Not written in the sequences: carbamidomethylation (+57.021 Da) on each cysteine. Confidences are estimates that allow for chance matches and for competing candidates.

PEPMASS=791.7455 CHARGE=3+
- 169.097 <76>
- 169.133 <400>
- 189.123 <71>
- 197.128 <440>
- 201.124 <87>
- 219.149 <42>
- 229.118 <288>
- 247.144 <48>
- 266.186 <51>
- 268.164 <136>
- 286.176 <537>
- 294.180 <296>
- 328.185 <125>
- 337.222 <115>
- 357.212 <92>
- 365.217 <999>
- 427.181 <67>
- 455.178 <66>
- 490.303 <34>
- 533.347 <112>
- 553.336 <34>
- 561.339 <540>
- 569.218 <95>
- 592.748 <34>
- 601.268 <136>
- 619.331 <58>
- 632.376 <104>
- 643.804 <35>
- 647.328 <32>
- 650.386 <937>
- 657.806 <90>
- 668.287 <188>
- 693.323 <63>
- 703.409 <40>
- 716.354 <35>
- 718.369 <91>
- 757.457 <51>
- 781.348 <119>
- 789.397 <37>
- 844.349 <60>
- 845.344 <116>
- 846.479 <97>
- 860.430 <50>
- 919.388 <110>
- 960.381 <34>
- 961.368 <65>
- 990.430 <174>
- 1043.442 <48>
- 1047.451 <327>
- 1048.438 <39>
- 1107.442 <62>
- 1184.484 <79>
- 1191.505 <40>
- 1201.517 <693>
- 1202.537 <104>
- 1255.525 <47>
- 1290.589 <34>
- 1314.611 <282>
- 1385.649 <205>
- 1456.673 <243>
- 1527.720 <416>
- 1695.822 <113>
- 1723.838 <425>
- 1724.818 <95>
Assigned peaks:
189.123 y2 +VA
286.176 y3 +P
357.212 y4 +A
553.336 y6 +PV
650.386 y7 +P
455.178 b4
569.218 b5 +N
668.287 b6 +V
919.388 b8 +NH
990.430 b9 +A
1047.451 b10 +G
1201.517 b12 +PG
601.268 b12²⁺
1314.611 b13 +L
657.806 b13²⁺
1385.649 b14 +A
693.323 b14²⁺
1456.673 b15 +A
1527.720 b16 +A
1723.838 b18 +PV
268.164 y3-H2O
1184.484 b12-NH3
592.748 b12-NH3²⁺
427.181 a4
169.097 AP internal
169.133 PV-CO internal
197.128 PV internal
201.124 DL-CO internal
229.118 DL internal
294.180 PVP internal
365.217 APVP internal
490.303 PVPPV internal
561.339 PVPPVA internal
Sequences that fit:
1. [-17.0265]-QDDLNVNHAGPGLAAAPVPPVAPVA [99%]
Modified residues: cyclisation to pyroglutamate on the N-terminus; Chemical formula: C106H165N29O33; Calculated monoisotopic mass: 2372.2125 Da; Precursor mass error: +0.9 ppm; Share of listed intensity explained: 80%; Protein: CCHC-type domain-containing protein (SMACR_07647, A0A8S8ZY21); Protein's organism: Sordaria macrospora

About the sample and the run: The sample was sourced from Sordaria macrospora. Recorded for this sample: strain: R19027 (wild type); genotype: wild type; genome: PRJNA391581; material: mycelium; time: 7 days; medium: BMM liquid medium; method: trypsin digestion, pH 8. Digestion of the proteins employed trypsin.